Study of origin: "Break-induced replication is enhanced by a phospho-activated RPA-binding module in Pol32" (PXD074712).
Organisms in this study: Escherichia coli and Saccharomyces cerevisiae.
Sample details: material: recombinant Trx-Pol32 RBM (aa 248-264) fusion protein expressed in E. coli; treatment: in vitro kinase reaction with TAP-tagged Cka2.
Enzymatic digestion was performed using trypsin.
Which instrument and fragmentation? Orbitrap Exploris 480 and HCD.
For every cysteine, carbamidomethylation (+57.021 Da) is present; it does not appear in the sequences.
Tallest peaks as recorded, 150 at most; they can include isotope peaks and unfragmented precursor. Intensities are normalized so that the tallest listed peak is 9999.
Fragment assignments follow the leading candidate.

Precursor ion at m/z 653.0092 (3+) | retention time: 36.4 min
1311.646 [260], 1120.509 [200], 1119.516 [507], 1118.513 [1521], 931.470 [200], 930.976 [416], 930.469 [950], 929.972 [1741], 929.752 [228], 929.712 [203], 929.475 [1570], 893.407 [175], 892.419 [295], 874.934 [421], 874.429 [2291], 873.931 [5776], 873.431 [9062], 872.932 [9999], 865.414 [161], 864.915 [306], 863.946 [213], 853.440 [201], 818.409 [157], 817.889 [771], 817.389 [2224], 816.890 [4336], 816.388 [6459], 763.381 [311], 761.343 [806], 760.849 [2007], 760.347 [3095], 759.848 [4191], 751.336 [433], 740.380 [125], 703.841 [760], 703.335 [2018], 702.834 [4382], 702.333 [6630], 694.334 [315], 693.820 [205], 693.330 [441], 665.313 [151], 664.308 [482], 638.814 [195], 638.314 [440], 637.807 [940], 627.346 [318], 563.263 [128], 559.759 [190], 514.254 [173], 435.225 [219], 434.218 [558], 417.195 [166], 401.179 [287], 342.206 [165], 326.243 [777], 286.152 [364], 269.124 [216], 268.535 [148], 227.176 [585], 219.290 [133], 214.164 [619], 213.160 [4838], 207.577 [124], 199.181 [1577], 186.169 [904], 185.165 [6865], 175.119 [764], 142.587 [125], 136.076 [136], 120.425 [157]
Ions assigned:
175.119	y1 +R
434.218	y3 +MQ
563.263	y4 +E
664.308	y5 +T
763.381	y6 +V
892.419	y7 +E
1118.513	y9 +PE
559.759	y9 2+
637.807	y10 2+ +R
702.333	y11 2+ +E
759.848	y12 2+ +D
816.388	y13 2+ +I
872.932	y14 2+ +L
929.475	y15 2+ +L
213.160	b2 +VL
326.243	b3 +L
286.152	y2-NH3
417.195	y3-NH3
693.330	y11-H2O 2+
693.820	y11-NH3 2+
751.336	y12-NH3 2+
185.165	a2
199.181	internal LL-CO
227.176	internal LL
401.179	internal DER
186.169	a2 isotope
214.164	b2 isotope
435.225	y3 isotope
638.314	y10 2+ isotope
638.814	y10 2+ 2nd isotope
665.313	y5 isotope
702.834	y11 2+ isotope
703.335	y11 2+ 2nd isotope
703.841	y11 2+ 3rd isotope
760.347	y12 2+ isotope
760.849	y12 2+ 2nd isotope
816.890	y13 2+ isotope
817.389	y13 2+ 2nd isotope
817.889	y13 2+ 3rd isotope
873.431	y14 2+ isotope
873.931	y14 2+ 2nd isotope
874.429	y14 2+ 3rd isotope
929.972	y15 2+ isotope
930.469	y15 2+ 2nd isotope
930.976	y15 2+ 3rd isotope
1119.516	y9 isotope
Putative IDs:
- VLLIDERPEEVTEMQR, probability 99%
Molecular formula: C83H141N23O29S
Calculated monoisotopic mass: 1955.9986 Da
Error: +3.6 ppm
Share of listed intensity explained: 94%
Bonds covered: 13 of 15
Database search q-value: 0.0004
Protein match: Transcription termination factor Rho (rho, P0AG32)
Species: Escherichia coli
Peptide ends: one end was not made by the enzyme